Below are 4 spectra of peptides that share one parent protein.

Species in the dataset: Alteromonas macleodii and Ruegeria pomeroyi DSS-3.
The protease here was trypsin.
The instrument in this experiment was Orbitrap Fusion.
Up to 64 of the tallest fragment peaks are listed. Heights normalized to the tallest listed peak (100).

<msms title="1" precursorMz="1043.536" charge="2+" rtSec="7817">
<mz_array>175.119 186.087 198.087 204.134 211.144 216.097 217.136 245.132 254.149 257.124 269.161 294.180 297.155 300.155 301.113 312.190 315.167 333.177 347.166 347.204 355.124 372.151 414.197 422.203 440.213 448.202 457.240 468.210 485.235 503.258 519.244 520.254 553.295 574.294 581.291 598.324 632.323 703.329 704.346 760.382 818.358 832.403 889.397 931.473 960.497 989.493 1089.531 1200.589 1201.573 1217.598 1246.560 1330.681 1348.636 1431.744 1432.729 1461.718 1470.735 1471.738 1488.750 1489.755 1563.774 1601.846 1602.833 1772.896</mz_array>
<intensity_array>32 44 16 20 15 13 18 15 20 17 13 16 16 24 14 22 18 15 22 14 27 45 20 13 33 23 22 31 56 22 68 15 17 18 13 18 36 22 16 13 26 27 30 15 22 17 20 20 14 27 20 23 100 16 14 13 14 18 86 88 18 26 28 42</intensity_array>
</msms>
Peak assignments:
186.087,b2
204.134,y2
257.124,b3
300.155,int(ADL)
301.113,int(NAD)
315.167,y3-18
333.177,y3
355.124,b4-17
372.151,b4
414.197,int(NADL)
448.202,y4
457.240,a5
468.210,b5-17
485.235,b5
519.244,y5
581.291,b6-17
598.324,b6
632.323,y6
760.382,y7
960.497,y9
1089.531,y10
1217.598,y11
1330.681,y12
1470.735,y14-18
1471.738,y14-18 iso1
1488.750,y14
1489.755,y14 iso1
1601.846,y15
Best candidate: ANADLIGTIQESLQIADEGK (firm, 98%)

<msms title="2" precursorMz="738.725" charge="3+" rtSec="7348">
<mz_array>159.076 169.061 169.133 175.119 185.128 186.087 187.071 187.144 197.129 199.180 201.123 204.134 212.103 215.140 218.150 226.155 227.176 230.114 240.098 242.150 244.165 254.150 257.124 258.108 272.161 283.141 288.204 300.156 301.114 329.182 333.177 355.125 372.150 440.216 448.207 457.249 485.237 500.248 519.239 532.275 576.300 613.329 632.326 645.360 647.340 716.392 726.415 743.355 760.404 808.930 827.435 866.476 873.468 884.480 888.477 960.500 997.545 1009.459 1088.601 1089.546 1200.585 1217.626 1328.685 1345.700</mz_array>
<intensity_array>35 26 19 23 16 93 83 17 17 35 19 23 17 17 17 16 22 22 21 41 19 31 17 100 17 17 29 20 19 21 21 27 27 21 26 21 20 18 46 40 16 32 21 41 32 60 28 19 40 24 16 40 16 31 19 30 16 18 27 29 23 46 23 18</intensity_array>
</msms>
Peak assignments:
204.134,y2
254.150,int(IGT-18)
257.124,int(ANA)
272.161,int(IGT)
300.156,int(ADL)
301.114,int(NAD)
329.182,int(SLQ)
333.177,y3
372.150,int(ANAD)
448.207,y4
500.248,b5
519.239,y5
613.329,b6
632.326,y6
726.415,b7
743.355,y7-17
866.476,b9-18
873.468,y8
884.480,b9
960.500,y9
1089.546,y10
1200.585,y11-17
Best candidate: KANADLIGTIQESLQIADEGK (firm, 99%)
Further peaks fit a co-eluting peptide: DAAMQFIAFSTSTQALADQAK [z=3] - b2 187.071, y2 218.150, b3 258.108, y5 532.275, y6 645.360, y7 716.392

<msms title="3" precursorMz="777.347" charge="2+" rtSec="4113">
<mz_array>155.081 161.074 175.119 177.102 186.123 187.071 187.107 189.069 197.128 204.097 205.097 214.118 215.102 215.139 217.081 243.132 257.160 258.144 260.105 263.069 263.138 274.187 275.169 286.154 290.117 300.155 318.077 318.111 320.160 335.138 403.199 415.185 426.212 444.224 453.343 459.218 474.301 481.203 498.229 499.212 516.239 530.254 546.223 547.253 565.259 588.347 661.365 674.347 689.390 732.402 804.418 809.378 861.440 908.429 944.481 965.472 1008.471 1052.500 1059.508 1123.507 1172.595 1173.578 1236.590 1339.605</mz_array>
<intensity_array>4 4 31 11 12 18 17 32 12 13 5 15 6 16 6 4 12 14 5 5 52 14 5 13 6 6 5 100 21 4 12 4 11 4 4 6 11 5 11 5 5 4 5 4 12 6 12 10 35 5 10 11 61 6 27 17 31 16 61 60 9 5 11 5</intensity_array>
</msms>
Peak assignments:
161.074,a2
175.119,y1
187.071,int(GE)
189.069,b2
215.139,int(EI-28)
217.081,int(DT)
243.132,int(EI)
257.160,y2-17
263.069,int(DM(ox))
274.187,y2
290.117,a3
300.155,int(GEI)
318.111,b3
415.185,int(GEID)
474.301,y4
546.223,b5
588.347,y5
689.390,y6
804.418,y7
861.440,y8
944.481,y9-64
1008.471,y9
1059.508,y10-64
1123.507,y10
1172.595,y11-64
1236.590,y11
Best candidate: MGEIDM(ox)GDTNSIVR (firm, 99%)

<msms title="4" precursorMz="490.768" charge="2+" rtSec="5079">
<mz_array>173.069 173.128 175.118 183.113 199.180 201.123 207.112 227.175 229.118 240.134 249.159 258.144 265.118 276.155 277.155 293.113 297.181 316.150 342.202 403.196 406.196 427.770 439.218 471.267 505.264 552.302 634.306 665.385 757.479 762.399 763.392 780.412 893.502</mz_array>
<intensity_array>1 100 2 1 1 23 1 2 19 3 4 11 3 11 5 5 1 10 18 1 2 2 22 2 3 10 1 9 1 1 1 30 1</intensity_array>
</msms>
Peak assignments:
173.128,a2
183.113,b2-18
199.180,int(LL-28)
201.123,b2
227.175,int(LL)
229.118,int(LD)
249.159,int(LY-28)
258.144,y2-18
265.118,int(YE-28)
276.155,y2
277.155,int(LY)
293.113,int(YE)
316.150,b3
342.202,int(LDL)
406.196,int(LYE)
439.218,y3
505.264,int(DLLY)
552.302,y4
665.385,y5
762.399,y6-18
763.392,y6-17
780.412,y6
893.502,y7
Best candidate: SLDLLYEK (firm, 99%)

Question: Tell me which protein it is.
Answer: Tellurite resistance protein (SPO2986, Q5LP64, Ruegeria pomeroyi).

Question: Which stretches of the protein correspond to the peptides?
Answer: MGEIDMGDTNSIVR (49-62), SLDLLYEK (162-169), KANADLIGTIQESLQIADEGK (335-355), ANADLIGTIQESLQIADEGK (336-355).

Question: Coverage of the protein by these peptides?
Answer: Of 396 residues, they cover 43 (11%).